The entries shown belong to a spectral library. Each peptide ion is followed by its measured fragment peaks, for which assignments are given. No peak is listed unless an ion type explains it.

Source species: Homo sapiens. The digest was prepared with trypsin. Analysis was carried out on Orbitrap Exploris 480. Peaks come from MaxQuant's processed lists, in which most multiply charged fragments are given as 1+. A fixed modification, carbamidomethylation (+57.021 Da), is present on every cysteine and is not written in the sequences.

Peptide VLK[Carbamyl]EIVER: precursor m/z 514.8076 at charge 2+
175.120[38.9] "y1+"
185.166[98.9] "a2+"
213.161[38.8] "b2+"
304.163[11.1] "y2+"
384.265[10.6] "b3+"
400.217[7.5] "y6-NH3++"
403.232[25.3] "y3+"
627.349[6.2] "y5-H2O+"
645.359[100.0] "y5+"
799.435[63.8] "y6-NH3+"
816.462[73.8] "y6+"
912.521[30.6] "y7-NH3+"
929.547[22.0] "y7+"
Reliability: strong, 90%